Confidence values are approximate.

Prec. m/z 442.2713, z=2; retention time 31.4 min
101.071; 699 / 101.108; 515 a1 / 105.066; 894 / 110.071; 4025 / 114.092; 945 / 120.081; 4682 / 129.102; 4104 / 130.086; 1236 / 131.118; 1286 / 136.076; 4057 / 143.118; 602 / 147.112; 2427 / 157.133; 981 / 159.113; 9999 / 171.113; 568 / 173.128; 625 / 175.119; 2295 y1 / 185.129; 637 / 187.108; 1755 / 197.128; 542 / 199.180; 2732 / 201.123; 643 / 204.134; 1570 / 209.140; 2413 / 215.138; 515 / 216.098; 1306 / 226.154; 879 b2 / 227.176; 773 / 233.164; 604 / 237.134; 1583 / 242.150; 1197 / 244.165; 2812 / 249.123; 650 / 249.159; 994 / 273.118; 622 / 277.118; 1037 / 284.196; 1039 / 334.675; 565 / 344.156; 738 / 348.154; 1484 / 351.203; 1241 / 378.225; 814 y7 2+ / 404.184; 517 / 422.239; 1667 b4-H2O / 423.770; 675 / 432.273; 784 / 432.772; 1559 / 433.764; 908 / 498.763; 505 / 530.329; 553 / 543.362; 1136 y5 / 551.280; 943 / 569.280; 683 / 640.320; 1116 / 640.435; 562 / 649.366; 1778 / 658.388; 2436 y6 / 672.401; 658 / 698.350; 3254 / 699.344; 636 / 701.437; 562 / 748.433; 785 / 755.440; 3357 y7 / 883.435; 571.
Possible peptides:
  KPDVVGIR (65%)
Measured neutral mass: 882.528 Da

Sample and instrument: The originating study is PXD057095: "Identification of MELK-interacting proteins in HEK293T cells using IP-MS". Species: Homo sapiens. Sample conditions: strain: HEK293T; material: cell lysate; extract: anti-FLAG immunoprecipitate, 3×FLAG peptide eluate; time: 48 h after transfection. Proteins were subjected to digestion with trypsin. Instrument = Q Exactive HF; fragmentation = HCD.